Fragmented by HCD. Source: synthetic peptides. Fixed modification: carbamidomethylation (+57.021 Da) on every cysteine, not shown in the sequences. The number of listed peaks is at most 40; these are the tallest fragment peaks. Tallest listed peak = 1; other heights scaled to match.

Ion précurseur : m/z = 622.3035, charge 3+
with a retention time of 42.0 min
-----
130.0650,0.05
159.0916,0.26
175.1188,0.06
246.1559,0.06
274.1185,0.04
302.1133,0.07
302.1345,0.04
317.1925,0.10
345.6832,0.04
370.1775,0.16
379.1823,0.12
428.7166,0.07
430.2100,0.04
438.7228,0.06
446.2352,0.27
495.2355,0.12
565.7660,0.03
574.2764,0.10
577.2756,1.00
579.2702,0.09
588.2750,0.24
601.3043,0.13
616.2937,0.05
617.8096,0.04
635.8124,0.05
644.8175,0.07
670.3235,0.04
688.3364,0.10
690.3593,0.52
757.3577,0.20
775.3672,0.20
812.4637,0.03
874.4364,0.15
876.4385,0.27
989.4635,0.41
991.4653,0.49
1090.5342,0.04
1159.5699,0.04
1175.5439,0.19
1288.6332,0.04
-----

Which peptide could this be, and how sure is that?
{"ARSGGTASSVDWIMEAAR": "secure, 99%"}

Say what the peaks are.
* 175.1188 = y1
* 246.1559 = y2
* 317.1925 = y3
* 446.2352 = y4
* 577.2756 = y5
* 690.3593 = y6
* 345.6832 = y6²⁺
* 876.4385 = y7
* 438.7228 = y7²⁺
* 991.4653 = y8
* 1090.5342 = y9
* 601.3043 = b7
* 688.3364 = b8
* 775.3672 = b9
* 874.4364 = b10
* 989.4635 = b11
* 495.2355 = b11²⁺
* 1175.5439 = b12
* 588.2750 = b12²⁺
* 1288.6332 = b13
* 644.8175 = b13²⁺
* 430.2100 = y7-NH3²⁺
* 670.3235 = b8-H2O
* 757.3577 = b9-H2O
* 379.1823 = b9-H2O²⁺
* 428.7166 = b10-H2O²⁺
* 579.2702 = b12-H2O²⁺
* 635.8124 = b13-H2O²⁺
* 616.2937 = prec-H2O³⁺
* 274.1185 = DW-CO internal
* 302.1133 = DW internal
* 302.1345 = SVD internal
* 159.0916 = imm(W)

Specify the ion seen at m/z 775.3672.
You are looking at b9 at m/z 775.3672, which corresponds to the first 9 residues (ARSGGTASS), charge 1+.